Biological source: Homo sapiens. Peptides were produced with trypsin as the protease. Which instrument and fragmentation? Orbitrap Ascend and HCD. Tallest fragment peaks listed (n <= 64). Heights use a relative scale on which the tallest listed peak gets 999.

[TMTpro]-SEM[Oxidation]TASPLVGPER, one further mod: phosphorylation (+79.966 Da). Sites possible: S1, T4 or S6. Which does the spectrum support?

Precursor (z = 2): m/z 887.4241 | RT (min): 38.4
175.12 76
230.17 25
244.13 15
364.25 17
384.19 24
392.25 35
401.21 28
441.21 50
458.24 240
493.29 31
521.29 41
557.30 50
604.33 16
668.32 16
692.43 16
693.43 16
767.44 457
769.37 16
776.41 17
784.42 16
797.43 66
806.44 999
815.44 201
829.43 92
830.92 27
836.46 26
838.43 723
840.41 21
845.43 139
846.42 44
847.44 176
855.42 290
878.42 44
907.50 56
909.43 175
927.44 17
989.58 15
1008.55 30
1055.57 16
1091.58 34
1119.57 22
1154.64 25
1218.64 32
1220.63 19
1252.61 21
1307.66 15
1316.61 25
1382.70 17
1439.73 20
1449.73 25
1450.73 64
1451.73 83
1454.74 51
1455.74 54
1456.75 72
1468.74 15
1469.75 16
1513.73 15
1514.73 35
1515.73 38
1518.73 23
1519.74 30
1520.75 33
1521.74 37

So it is S6: [TMTpro]-SEM[Oxidation]TAS[Phospho]PLVGPER. Evidence: b4 at 769.37 and b5 at 840.41. Fits S6. Does not fit T4. Putting the modification on S6 matches b1 at 392.25, b2 at 521.29 and b5 at 840.41; putting it on S1 does not.

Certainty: firm
Peak annotations:
175.12: y1
364.25: a1
384.19: y3-NH3
392.25: b1
401.21: y3
441.21: y4-NH3
458.24: y4
493.29: a2
521.29: b2
557.30: y5
604.33: b3-CH4SO
668.32: b3
767.44: y7
769.37: b4
776.41: b5-CH4SO
836.46: y8-H3PO4
838.43: precursor-H3PO4^2
840.41: b5
855.42: precursor-CH4SO^2
878.42: precursor-H2O^2
907.50: y9-H3PO4
909.43: b6-H3PO4
1008.55: y10-H3PO4
1119.57: b8-H3PO4
1218.64: b9-H3PO4
1252.61: b9-CH4SO
1316.61: b9